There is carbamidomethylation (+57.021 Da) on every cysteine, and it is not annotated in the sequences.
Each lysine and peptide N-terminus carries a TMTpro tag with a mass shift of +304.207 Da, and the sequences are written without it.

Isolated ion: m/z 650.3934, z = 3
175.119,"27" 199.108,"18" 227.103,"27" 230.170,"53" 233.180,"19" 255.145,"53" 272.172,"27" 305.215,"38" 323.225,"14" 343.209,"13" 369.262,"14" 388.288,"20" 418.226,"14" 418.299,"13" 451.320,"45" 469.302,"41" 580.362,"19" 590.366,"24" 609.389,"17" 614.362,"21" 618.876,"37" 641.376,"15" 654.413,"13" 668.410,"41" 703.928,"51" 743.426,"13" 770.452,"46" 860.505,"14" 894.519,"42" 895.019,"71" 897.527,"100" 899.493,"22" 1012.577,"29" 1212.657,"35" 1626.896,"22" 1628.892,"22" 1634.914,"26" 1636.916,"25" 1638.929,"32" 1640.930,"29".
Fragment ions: y1 at 175.119, y2-17 at 255.145, y2 at 272.172, tag ion at 305.215, y3 at 343.209, b1^2+ at 369.262, b3^2+ at 469.302, b5^2+ at 590.366, y6 at 614.362, b6^2+ at 618.876, b7^2+ at 668.410, b8^2+ at 703.928, y8 at 770.452, y9 at 899.493, y10 at 1012.577, y12 at 1212.657
Candidate: KAELEGVAVTAPR
Certainty: very high, 99%
Modified residues: only the fixed ones | Calculated monoisotopic mass: 1948.1603 Da | Matched intensity: 43% | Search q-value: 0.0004 | Precursor neutral mass: 1948.158 Da | Stretches of unproven order: A2-E3, V9-T10

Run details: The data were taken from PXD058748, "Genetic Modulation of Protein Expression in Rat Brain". The sample originates from Rattus norvegicus. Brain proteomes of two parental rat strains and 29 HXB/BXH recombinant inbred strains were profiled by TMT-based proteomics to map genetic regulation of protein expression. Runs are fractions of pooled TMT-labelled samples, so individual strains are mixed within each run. Conditions of this sample: material: whole brain. Digestion of the proteins employed trypsin. Acquisition details: instrument Orbitrap Fusion, fragmentation HCD.